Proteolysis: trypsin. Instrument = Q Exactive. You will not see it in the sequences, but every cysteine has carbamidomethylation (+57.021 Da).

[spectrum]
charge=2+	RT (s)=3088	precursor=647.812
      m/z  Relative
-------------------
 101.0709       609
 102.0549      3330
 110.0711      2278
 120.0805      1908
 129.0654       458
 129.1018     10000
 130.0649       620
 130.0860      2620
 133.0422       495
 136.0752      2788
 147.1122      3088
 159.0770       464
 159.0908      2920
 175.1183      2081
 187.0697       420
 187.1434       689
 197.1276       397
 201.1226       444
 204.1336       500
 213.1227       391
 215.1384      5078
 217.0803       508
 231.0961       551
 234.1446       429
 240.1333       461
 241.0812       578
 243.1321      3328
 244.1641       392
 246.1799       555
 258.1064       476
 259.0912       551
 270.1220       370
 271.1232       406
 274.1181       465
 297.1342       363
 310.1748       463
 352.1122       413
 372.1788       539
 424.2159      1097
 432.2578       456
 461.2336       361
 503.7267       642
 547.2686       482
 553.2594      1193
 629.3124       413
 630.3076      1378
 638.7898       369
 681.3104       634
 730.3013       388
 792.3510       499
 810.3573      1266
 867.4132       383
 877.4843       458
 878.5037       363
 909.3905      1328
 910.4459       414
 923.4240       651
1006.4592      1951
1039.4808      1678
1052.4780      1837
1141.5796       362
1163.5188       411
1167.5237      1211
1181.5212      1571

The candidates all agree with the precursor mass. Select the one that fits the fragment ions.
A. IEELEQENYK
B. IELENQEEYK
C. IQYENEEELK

Option A.

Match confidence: 99%
Peak labels: 129.1018 = y1-H2O, 215.1384 = a2, 102.0549 = E immonium, 243.1321 = b2, 147.1122 = y1, 136.0752 = Y immonium, 130.0860 = y1-NH3, 1052.4780 = y8, 1181.5212 = y9, 810.3573 = y6, 553.2594 = y4, 424.2159 = y3, 923.4240 = y7, 681.3104 = y5, 101.0709 = Q immonium, 372.1788 = b3, 792.3510 = y6-H2O, 310.1748 = y2, 1163.5188 = y9-H2O, 638.7898 = precursor-H2O++